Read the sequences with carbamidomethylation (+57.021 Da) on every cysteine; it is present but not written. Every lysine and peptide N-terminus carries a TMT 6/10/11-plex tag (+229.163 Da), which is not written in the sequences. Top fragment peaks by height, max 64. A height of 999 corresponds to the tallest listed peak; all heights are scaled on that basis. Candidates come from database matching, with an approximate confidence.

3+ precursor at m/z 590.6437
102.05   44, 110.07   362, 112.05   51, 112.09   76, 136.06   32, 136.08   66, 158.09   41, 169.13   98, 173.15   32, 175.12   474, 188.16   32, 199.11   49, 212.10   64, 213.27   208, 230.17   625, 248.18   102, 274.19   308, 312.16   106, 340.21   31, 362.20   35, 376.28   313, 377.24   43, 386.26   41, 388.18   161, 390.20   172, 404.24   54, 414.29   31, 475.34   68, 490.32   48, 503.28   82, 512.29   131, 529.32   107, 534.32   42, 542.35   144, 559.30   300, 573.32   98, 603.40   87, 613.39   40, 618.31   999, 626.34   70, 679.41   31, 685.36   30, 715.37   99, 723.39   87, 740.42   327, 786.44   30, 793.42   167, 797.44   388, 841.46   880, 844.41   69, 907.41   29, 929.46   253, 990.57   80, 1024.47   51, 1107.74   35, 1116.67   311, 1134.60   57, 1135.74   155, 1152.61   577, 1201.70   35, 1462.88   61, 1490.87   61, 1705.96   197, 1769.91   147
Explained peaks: 175.12 y1+ +R; 529.32 y4+ +PTR; 740.42 y6+ +PN; 841.46 y7+ +T; 1152.61 y10+ +PVD; 390.20 b1+ +C; 503.28 b2+ +L; 618.31 b3+ +D; 715.37 b4+ +P; 929.46 b6+ +VD; 158.09 y1-NH3+; 512.29 y4-NH3+; 626.34 y5-NH3+; 723.39 y6-NH3+; 1134.60 y10-H2O+; 362.20 a1+; 1769.91 precursor+; 199.11 internal TP; 212.10 internal PN; 312.16 internal DPV; 112.09 imm(R-NH3); 230.17 intact tag
Assignment: CLDPVDTPNPTRR, 99%
Explained intensity: 54%
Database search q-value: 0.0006
Neutral mass: 1768.909 Da

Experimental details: The sample was taken from Homo sapiens. Recorded for this sample: material: esophageal biopsy; multiplexed: Barrett's esophagus, paired adjacent normal and non-Barrett's control biopsies. The sample was digested using trypsin. The instrument used was Q Exactive HF-X. Fragments with a clear isotope pattern were recalculated as singly charged ions.